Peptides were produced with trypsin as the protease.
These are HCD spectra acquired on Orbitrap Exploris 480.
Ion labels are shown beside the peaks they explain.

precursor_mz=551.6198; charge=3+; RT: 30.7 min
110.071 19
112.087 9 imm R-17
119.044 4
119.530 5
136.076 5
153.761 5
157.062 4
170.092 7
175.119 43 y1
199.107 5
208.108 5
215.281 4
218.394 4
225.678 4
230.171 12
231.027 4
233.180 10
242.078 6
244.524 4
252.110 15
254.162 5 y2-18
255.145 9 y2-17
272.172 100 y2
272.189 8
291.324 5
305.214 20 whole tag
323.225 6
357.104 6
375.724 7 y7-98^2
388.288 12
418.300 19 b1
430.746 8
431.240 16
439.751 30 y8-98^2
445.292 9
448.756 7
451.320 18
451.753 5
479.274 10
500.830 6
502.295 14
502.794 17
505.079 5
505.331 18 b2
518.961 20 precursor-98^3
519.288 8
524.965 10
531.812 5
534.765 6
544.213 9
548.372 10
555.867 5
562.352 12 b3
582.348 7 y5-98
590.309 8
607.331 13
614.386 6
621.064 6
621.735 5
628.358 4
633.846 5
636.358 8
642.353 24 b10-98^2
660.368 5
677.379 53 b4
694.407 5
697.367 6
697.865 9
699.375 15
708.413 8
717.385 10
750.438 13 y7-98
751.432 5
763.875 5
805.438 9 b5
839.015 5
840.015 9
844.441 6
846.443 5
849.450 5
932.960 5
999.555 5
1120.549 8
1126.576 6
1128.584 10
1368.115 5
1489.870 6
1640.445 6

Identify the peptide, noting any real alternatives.
(+304.21)-LSGDQPAART(+79.97)PR, probability 99%

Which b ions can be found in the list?
b1, b2, b3, b4 and b5.

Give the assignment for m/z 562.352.
The signal at m/z 562.352 corresponds to b3, namely the first 3 residues (LSG), charge 1+.